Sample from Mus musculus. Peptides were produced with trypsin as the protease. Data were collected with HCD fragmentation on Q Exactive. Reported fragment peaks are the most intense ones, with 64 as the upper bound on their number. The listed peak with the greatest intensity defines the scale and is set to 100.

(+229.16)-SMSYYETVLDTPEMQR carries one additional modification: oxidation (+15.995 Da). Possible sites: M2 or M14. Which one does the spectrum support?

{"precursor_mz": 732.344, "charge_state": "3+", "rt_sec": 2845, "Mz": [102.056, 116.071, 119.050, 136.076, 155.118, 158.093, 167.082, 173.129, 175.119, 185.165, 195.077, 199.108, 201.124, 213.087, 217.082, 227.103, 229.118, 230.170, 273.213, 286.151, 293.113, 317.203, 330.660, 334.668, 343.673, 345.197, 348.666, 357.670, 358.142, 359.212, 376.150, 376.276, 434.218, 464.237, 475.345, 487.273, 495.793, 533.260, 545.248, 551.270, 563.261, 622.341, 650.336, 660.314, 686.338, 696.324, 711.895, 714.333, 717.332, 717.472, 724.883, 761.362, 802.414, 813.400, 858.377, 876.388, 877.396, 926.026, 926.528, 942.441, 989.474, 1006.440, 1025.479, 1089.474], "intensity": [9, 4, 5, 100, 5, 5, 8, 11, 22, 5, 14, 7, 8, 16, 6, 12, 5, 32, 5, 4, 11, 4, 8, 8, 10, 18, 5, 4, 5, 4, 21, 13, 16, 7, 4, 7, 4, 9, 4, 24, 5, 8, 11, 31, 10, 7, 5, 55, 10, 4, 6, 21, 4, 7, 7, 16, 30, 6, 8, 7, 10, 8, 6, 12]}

Agreement with y5 at 660.314, b4 at 714.333 and b5 at 877.396 is found for M2 but not for M14. Modification site M2, peptide (+229.16)-SM(+15.99)SYYETVLDTPEMQR.

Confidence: almost certain, 99%
Identified fragments:
imm(E): 102.056
imm(Y): 136.076
y1-NH3: 158.093
internal TV-CO: 173.129
y1: 175.119
internal TP: 199.108
internal TV: 201.124
internal DT: 217.082
internal PE: 227.103
internal LD: 229.118
cleaved tag: 230.170
y2-NH3: 286.151
internal YE: 293.113
b1: 317.203
y5++: 330.660
internal PEM: 358.142
y3: 434.218
b2: 464.237
b3-CH4SO: 487.273
b3-H2O: 533.260
y4-H2O: 545.248
b3: 551.270
y4: 563.261
b4-CH4SO: 650.336
y5: 660.314
a4: 686.338
b4-H2O: 696.324
b4: 714.333
y6: 761.362
b5-CH4SO: 813.400
y7-H2O: 858.377
y7: 876.388
b5: 877.396
b6-CH4SO: 942.441
y8: 989.474
b6: 1006.440
b7-H2O: 1089.474